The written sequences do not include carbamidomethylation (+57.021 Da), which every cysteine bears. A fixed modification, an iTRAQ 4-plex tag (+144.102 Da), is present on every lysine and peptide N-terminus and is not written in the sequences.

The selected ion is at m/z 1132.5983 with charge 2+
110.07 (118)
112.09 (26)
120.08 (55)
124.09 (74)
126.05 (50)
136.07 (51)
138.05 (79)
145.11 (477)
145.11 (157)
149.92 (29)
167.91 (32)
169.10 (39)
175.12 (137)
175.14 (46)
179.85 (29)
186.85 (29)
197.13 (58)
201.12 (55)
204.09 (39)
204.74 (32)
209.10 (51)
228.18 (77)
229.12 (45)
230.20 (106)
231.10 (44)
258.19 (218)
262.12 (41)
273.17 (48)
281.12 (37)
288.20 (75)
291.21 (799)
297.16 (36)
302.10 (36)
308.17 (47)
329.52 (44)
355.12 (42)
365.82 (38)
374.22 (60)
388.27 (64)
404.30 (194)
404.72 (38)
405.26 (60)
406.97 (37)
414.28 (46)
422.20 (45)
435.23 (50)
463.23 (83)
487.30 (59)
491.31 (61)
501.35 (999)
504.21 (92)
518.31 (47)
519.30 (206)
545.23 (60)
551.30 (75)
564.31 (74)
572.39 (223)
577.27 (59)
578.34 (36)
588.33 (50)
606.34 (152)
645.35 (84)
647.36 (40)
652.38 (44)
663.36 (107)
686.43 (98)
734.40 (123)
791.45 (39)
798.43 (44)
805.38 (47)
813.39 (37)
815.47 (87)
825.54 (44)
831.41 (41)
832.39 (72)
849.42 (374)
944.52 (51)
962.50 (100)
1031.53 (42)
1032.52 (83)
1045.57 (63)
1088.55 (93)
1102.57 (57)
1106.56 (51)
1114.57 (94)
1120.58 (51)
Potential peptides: {"IFNSGADLSGITEENAPLK": "near certain, 99%"}
Mods: only the fixed ones
Molecular formula: C94[13C]6H162N24[15N]2O33
Theoretical neutral mass: 2263.1940 Da
Precursor mass error: -5.3 ppm
Cleavages seen: 17 of 18
Source protein: Alpha-1-antitrypsin 1-5 (Serpina1e, Q00898)
Location: 329-347
Measured neutral mass: 2263.182 Da
Fragment annotation: {"y1": 291.21, "y2": 404.30, "y3": 501.35, "y4": 572.39, "y5": 686.43, "y6": 815.47, "y7": 944.52, "y8": 1045.57, "b1": 258.19, "b2": 405.26, "b3": 519.30, "b4": 606.34, "b5": 663.36, "b6": 734.40, "b7": 849.42, "b8": 962.50, "b10": 1106.56, "b4-H2O": 588.33, "b5-H2O": 645.35, "b7-H2O": 831.41, "b7-NH3": 832.39, "b9-H2O": 1031.53, "b9-NH3": 1032.52, "b10-H2O": 1088.55, "a1": 230.20, "a3": 491.31, "a4": 578.34, "internal AP": 169.10, "internal LS": 201.12, "internal DL": 229.12, "internal TE": 231.10, "internal FN": 262.12, "F immonium": 120.08, "cleaved tag": 145.11}

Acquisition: Sample organism: Mus musculus. The sample: material: sperm; itraq mix: Cmtm4 knockout and wild type. Proteins were subjected to digestion with trypsin. Data acquired on Q Exactive.